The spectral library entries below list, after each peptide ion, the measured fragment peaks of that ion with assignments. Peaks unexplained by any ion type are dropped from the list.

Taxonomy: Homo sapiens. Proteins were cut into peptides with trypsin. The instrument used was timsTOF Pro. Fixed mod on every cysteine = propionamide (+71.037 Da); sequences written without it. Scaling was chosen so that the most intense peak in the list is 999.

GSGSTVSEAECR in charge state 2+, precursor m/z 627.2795
349.169	42	y2
390.166	34	b5
471.222	110	b6-H2O
478.206	68	y3
549.247	207	y4
558.254	45	b7-H2O
618.274	141	precursor-H2O++
678.288	143	y5
765.321	999	y6
864.391	437	y7
965.432	250	y8
1052.462	39	y9
1109.499	41	y10
Confidence in the match: very strong

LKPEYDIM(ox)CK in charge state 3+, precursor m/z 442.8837
321.161	377	y2
376.153	98	internal DIM(ox)
468.196	999	y3
505.196	656	internal PEYD
517.282	222	y4-CH4SO
534.730	102	y8-NH3++
543.239	225	y8++
581.277	484	y4
607.285	200	y9++
632.313	190	y5-CH4SO
696.305	340	y5
746.375	405	b6
795.373	125	y6-CH4SO
859.365	137	y6
988.416	128	y7
1085.469	172	y8
Confidence in the match: very strong

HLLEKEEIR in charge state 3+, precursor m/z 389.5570
223.153	94	a2
251.151	295	b2
271.178	163	y2-NH3
288.205	547	y2
346.225	633	b3-H2O
364.233	139	b3
375.711	65	b6++
399.237	273	y3-H2O
417.249	500	y3
493.278	63	b4
528.274	245	y4-H2O
529.260	81	y4-NH3
546.290	999	y4
657.368	124	y5-NH3
674.382	560	y5
803.427	367	y6
916.518	92	y7
Confidence in the match: very strong

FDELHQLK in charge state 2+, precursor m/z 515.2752
263.102	133	b2
266.125	254	internal HQ
370.247	340	y3-H2O
371.230	244	y3-NH3
379.211	230	internal LHQ
388.260	284	y3
392.148	199	b3
441.741	175	y7++
495.221	435	internal DELH
508.251	274	internal ELHQ
508.291	97	y4-NH3
525.318	947	y4
614.292	206	a5
638.400	577	y5
642.289	189	b5
749.427	194	y6-H2O
767.439	884	y6
770.344	230	b6
882.467	999	y7
Confidence in the match: very strong